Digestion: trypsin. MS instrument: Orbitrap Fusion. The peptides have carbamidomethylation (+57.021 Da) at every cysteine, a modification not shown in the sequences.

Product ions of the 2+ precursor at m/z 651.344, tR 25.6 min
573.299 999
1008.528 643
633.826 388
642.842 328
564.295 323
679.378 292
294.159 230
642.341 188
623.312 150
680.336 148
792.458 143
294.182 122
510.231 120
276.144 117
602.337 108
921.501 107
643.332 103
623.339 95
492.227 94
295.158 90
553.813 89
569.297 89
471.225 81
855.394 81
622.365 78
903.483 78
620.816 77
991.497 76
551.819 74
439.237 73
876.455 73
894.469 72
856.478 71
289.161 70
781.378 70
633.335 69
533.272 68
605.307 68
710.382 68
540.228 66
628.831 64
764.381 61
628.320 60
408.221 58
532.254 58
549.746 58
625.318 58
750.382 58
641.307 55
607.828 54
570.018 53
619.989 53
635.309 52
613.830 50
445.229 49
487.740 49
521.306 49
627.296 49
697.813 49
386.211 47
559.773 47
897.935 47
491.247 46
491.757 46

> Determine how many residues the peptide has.
12 residues in total.

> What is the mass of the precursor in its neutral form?
Applying (m/z − 1.00728) × 2 yields 1300.673 Da.

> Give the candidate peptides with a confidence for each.
#1 GVHSELGTLNFK (99%)

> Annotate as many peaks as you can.
276.144 [b3-H2O], 294.159 [b3], 294.182 [y2], 408.221 [y3], 492.227 [b5-H2O], 510.231 [b5], 521.306 [y4], 564.295 [y10-H2O++], 569.297 [b11-H2O++], 573.299 [y10++], 605.307 [b6-H2O], 613.830 [y11-H2O++], 622.365 [y5], 623.312 [b6], 642.341 [p-H2O++], 642.842 [p-NH3++], 679.378 [y6], 680.336 [b7], 781.378 [b8], 792.458 [y7], 876.455 [b9-H2O], 894.469 [b9], 903.483 [y8-H2O], 921.501 [y8], 991.497 [b10-NH3], 1008.528 [b10]

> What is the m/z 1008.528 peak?
The peak at m/z 1008.528 is b10: the first 10 residues (GVHSELGTLN), charge 1+.

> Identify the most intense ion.
Assignment for m/z 573.299: y10++, i.e. the last 10 residues (HSELGTLNFK), charge 2+.